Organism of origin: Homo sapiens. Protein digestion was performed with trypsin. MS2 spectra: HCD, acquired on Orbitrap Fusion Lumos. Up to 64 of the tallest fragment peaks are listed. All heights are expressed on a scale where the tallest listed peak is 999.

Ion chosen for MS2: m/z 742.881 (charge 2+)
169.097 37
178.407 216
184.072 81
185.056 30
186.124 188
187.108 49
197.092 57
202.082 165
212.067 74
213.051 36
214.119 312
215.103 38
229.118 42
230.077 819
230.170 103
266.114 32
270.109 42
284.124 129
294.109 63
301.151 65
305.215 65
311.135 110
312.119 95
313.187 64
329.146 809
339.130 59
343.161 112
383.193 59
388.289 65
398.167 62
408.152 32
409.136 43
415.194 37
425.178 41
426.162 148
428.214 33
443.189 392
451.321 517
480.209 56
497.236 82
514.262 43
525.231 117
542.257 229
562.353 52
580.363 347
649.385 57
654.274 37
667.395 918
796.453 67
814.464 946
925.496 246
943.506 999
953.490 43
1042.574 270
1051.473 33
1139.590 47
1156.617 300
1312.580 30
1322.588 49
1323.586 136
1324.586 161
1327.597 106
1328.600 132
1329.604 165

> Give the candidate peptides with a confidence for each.
NDVNVEFSEK(+304.21), 0.99

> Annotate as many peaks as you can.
{"internal-VN-CO": 186.124, "internal-DV-CO": 187.108, "a2": 202.082, "b2-H2O": 212.067, "b2-NH3": 213.051, "internal-VN": 214.119, "internal-DV": 215.103, "internal-VE": 229.118, "b2": 230.077, "a3": 301.151, "whole tag": 305.215, "b3-H2O": 311.135, "b3-NH3": 312.119, "internal-VNV": 313.187, "b3": 329.146, "internal-NVE": 343.161, "a4": 415.194, "b4-H2O": 425.178, "b4-NH3": 426.162, "internal-DVNV": 428.214, "b4": 443.189, "y1": 451.321, "a5": 514.262, "b5-NH3": 525.231, "b5": 542.257, "y2-H2O": 562.353, "y2": 580.363, "y3-H2O": 649.385, "b6-NH3": 654.274, "y3": 667.395, "y4-H2O": 796.453, "y4": 814.464, "y5-H2O": 925.496, "y5": 943.506, "y6": 1042.574, "y7-NH3": 1139.590, "y7": 1156.617}

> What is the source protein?
Protein SGT1 homolog (SUGT1, Q9Y2Z0), residues 195 to 204.

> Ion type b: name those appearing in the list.
b2, b3, b4 and b5.